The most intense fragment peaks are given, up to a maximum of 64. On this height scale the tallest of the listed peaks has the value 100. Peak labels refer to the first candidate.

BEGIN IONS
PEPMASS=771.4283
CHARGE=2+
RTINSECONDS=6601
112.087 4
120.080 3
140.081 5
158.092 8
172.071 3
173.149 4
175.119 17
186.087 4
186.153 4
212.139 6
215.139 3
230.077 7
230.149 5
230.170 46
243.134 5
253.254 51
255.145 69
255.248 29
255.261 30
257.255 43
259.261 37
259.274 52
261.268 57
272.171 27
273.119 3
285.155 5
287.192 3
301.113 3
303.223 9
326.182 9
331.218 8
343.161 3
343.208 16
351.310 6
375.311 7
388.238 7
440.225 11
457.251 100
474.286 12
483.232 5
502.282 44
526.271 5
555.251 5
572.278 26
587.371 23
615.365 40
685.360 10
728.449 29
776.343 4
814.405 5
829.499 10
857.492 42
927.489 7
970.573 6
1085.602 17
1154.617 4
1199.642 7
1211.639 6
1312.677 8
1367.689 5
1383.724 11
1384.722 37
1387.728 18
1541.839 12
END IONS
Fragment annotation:
175.12  y1
272.17  y2
343.21  y3
457.25  y4
572.28  y5
685.36  y6
814.41  y7
927.49  y8
1154.62  y10
1211.64  y11
331.22  b1
388.24  b2
502.28  b3
615.37  b4
728.45  b5
857.49  b6
970.57  b7
1085.60  b8
1199.64  b9
158.09  y1-NH3
255.15  y2-NH3
326.18  y3-NH3
440.23  y4-NH3
555.25  y5-NH3
303.22  a1
474.29  a3
587.37  a4
829.50  a6
1541.84  precursor
172.07  GN internal
186.09  NA internal
215.14  LE-CO internal
230.08  N(+0.98)N internal
243.13  LE internal
285.16  GNI internal
301.11  N(+0.98)NA internal
343.16  IN(+0.98)N internal
112.09  R-NH3 immonium
230.17  cleaved tag
Assignment: (+229.16)-TGNILEIN(+0.98)NAPR - 0.99
Mods: a TMT 6/10/11-plex tag on the N-terminus and deamidation on N8 | Theoretical neutral mass: 1540.8412 Da | Error: +0.5 ppm | Share of listed intensity explained: 60% | Bonds covered: 11 of 11 | Protein match: Hemicentin (MGAL_10B047027, A0A8B6FU41) | Residues: 2300-2311 | Species: Mytilus galloprovincialis | Neutral mass: 1540.842 Da

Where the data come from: The analysed material came from Mytilus galloprovincialis. Conditions of this sample: material: oocytes; multiplexed conditions: seawater control, DMSO 1.5 M, ethylene glycol 1.5 M, each cryoprotectant with flash freezing or monitored slow freezing; fraction: 3. Peptides were generated by digestion with trypsin. Instrument: LTQ Orbitrap Elite.